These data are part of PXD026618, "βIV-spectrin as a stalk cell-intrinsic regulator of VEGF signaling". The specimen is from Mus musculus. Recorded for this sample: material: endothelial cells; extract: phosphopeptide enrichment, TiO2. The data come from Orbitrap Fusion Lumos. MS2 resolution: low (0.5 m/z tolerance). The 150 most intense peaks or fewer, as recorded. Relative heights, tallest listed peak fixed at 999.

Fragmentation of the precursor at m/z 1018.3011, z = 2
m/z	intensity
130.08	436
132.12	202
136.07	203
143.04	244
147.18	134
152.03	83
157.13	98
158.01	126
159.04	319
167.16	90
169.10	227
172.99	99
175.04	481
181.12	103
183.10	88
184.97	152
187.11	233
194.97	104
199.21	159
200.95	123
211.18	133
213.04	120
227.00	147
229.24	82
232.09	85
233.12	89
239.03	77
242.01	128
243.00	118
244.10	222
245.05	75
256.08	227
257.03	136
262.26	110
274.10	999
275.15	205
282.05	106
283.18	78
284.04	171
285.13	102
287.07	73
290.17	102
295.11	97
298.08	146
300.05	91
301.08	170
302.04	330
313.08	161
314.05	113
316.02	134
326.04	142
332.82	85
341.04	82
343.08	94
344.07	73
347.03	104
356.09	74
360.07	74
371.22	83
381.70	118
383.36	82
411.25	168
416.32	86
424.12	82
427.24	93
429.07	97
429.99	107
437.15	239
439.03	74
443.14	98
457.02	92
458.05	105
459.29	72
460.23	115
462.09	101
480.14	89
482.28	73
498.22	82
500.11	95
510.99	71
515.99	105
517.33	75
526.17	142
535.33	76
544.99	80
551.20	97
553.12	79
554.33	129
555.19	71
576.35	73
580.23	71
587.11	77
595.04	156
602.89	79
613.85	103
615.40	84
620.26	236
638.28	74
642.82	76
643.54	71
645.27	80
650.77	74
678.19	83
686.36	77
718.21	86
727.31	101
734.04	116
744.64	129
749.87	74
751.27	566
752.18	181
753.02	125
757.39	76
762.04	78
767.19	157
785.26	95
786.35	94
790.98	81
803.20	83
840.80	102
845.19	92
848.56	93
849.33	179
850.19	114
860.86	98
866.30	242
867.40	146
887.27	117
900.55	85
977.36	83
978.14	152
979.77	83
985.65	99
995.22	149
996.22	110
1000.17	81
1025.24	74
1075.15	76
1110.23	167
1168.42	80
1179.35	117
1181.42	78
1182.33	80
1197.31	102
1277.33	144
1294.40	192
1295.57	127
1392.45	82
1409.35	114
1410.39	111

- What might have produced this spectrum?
  DWEDDS[+79.9663]DEDMS[+79.9663]NFDR 99%

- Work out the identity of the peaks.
  - 157.13: y1-H2O
- 159.04: imm. W
- 175.04: y1
- 274.10: a2
- 284.04: b2-H2O
- 290.17: y2
- 302.04: b2
- 437.15: y3
- 551.20: y4
- 620.26: y5-H3PO4
- 718.21: y5
- 751.27: y6-H3PO4
- 752.18: y6-H3PO4 isotope
- 845.19: b7-H3PO4
- 849.33: y6
- 850.19: y6 isotope
- 866.30: y7-H3PO4
- 867.40: y7-H3PO4 isotope
- 995.22: y8-H3PO4
- 996.22: y8-H3PO4 isotope
- 1110.23: y9-H3PO4
- 1277.33: y10-H3PO4
- 1392.45: y11-H3PO4

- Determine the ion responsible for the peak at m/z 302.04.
  m/z 302.04 is due to b2, that is, the first 2 residues (DW), charge 1+.

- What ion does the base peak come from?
  The peak at m/z 274.10 is assigned to a2, which represents the first 2 residues (DW), charge 1+, minus CO.